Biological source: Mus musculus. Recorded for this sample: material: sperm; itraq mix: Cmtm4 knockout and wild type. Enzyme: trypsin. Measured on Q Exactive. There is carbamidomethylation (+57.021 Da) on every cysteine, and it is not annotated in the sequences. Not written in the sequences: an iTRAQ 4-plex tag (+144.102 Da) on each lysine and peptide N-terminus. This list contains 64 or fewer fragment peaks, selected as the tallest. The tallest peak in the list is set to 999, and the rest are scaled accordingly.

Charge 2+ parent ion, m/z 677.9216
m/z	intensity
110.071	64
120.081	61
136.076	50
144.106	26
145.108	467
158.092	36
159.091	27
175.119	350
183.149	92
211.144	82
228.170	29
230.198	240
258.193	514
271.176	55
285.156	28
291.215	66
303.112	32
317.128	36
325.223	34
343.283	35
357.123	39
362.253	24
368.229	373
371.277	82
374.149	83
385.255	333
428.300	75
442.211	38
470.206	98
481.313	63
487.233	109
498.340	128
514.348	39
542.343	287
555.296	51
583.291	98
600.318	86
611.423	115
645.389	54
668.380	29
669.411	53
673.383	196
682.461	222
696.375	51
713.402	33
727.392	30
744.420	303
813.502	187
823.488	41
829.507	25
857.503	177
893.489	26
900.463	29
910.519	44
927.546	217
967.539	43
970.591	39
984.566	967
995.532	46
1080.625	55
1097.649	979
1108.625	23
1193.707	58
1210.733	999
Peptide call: LIGNMALLPLR
Assignment confidence: 99%
Modified residues: only the fixed ones
Chemical formula: C59[13C]3H111N16[15N]O14S
Calculated monoisotopic mass: 1353.8288 Da
Explained intensity: 76%
Species: Mus musculus
Residues whose order the peaks leave open: P9-L10
Peaks accounted for:
145.108: whole tag
158.092: y1-NH3
175.119: y1
183.149: LP-CO internal
211.144: LP internal
230.198: a1
258.193: b1
271.176: y2-NH3
285.156: IGN internal
303.112: GNM internal
317.128: NMA internal
343.283: a2
368.229: y3-NH3
371.277: b2
374.149: GNMA internal
385.255: y3
428.300: b3
481.313: y4-NH3
498.340: y4
514.348: a4
542.343: b4
611.423: y5
645.389: a5
669.411: precursor-NH3^2+
673.383: b5
682.461: y6
727.392: b6-NH3
744.420: b6
813.502: y7
829.507: a7
857.503: b7
910.519: y8-NH3
927.546: y8
967.539: y9-NH3
970.591: b8
984.566: y9
1080.625: y10-NH3
1097.649: y10